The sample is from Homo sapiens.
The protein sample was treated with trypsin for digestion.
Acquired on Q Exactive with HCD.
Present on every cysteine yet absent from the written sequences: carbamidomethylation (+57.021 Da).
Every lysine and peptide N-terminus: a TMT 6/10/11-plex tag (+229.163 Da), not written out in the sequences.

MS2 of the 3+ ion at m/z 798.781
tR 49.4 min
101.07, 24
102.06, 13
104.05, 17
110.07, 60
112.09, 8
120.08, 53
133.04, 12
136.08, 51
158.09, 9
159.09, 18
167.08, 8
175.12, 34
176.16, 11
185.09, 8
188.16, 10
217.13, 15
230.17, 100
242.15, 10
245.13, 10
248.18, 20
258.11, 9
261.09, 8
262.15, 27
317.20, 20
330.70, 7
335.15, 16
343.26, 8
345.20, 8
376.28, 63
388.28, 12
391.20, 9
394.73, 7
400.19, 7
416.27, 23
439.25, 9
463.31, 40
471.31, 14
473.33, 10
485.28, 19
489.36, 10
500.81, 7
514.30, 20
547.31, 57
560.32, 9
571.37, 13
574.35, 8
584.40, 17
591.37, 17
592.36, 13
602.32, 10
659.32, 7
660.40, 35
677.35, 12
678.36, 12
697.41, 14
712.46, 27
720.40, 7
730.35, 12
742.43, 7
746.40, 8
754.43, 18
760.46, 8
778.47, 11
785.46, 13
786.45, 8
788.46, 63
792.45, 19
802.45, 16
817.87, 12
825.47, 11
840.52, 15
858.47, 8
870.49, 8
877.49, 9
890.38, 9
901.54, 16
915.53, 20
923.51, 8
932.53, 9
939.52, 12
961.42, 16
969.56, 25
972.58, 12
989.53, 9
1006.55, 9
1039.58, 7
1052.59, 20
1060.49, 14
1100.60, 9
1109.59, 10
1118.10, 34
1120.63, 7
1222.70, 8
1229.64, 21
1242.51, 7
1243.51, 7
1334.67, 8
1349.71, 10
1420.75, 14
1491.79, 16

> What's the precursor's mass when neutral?
The value is 2393.321 Da, the product of (m/z − 1.00728) and 3.

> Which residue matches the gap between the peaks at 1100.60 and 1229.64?
The residue matching the gap of 129.04 is glutamate (E), residue mass 129.04.

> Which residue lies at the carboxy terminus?
Lysine (K).

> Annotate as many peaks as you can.
101.07 -> Q immonium; 102.06 -> E immonium; 104.05 -> M immonium; 136.08 -> Y immonium; 230.17 -> intact tag; 343.26 -> b1; 376.28 -> y1; 463.31 -> y2; 471.31 -> b2; 574.35 -> y3-17; 584.40 -> b3; 591.37 -> y3; 712.46 -> b4; 754.43 -> y4; 825.47 -> y5; 840.52 -> b5; 939.52 -> y6; 969.56 -> b6; 1052.59 -> y7; 1100.60 -> b7; 1229.64 -> b8

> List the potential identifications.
{"LQLQQEMELLNAYQSK": 0.99}

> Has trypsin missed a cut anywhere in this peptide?
None.